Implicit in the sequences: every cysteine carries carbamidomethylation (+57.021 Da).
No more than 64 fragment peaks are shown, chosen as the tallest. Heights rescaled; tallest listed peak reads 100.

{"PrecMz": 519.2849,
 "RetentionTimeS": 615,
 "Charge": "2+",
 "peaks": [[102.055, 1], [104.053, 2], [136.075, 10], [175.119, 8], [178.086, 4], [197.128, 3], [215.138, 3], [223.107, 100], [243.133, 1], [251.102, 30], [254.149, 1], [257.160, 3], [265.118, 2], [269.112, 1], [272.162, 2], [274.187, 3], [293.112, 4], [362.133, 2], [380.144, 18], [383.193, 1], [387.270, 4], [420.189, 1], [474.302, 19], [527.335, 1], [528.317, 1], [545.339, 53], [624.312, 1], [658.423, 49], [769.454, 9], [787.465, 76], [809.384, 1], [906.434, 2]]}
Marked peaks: y1 +R (175.119); y2 +V (274.187); y3 +L (387.270); y4 +S (474.302); y5 +A (545.339); y6 +I (658.423); y7 +E (787.465); b2 +SY (251.102); b3 +E (380.144); y2-NH3 (257.160); y5-NH3 (528.317); y7-H2O (769.454); b3-H2O (362.133); a2 (223.107); internal EI-CO (215.138); internal EI (243.133); internal IAS-H2O (254.149); internal YE-CO (265.118); internal IAS (272.162); internal YE (293.112); imm E (102.055); imm Y (136.075)
Suggested sequence: SYEIASLVR 0.99
Molecular formula: C46H76N12O15
Explained intensity: 96%
Bonds covered: 7 of 8
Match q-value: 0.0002
Observed mass: 1036.555 Da
Order taken from the database: S1-Y2

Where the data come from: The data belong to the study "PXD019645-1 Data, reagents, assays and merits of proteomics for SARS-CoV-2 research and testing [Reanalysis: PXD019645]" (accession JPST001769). The protease used was trypsin. The instrument used was Orbitrap Fusion Lumos.